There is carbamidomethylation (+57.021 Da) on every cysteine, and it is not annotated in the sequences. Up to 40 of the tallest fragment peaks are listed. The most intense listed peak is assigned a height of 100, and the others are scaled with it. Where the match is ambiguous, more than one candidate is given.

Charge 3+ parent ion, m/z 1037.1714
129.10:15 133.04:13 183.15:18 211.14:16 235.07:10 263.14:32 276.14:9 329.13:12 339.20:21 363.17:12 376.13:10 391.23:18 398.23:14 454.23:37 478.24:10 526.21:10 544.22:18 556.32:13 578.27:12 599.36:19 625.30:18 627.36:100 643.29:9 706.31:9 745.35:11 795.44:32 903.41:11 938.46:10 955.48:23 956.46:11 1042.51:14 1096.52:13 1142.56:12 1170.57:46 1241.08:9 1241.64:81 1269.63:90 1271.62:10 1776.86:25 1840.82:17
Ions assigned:
* 263.14 = y2+
* 391.23 = y3+
* 625.30 = y5+
* 938.46 = y8+
* 556.32 = b5+
* 627.36 = b6+
* 795.44 = b8+
* 398.23 = b8++
* 955.48 = b9+
* 478.24 = b9++
* 1042.51 = b10+
* 1170.57 = b11+
* 1269.63 = b12+
* 599.36 = a6+
* 1241.64 = a12+
* 183.15 = internal PL-CO
* 211.14 = internal PL
* 235.07 = internal SM(ox)
* 276.14 = internal M(ox)K
* 329.13 = internal PAC
* 339.20 = internal PLQ
* 363.17 = internal SM(ox)K
* 376.13 = internal CSQ
* 454.23 = internal PLQD
* 544.22 = internal PACSQ
* 643.29 = internal PACSQV
* 745.35 = internal PLQDYQ
* 133.04 = imm(C(cam))
Top candidate: RGQLTAPACSQVPLQDYQSALEASM(ox)KPF
P(correct): 0.90
PTMs: oxidation on M25; Molecular formula: C134H213N37O44S2; Theoretical neutral mass: 3108.5009 Da; Precursor mass error: -2.7 ppm; Explained intensity: 82%; Neutral mass: 3108.492 Da

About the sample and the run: The sample was prepared from Homo sapiens. Experimental condition: clinical group: histologically normal; time: adult; material: B cells; extract: basic reversed-phase peptide fractionation; method: basic reversed-phase fractionation, LTQ Orbitrap Elite; fraction: 21. The fragments were produced by HCD.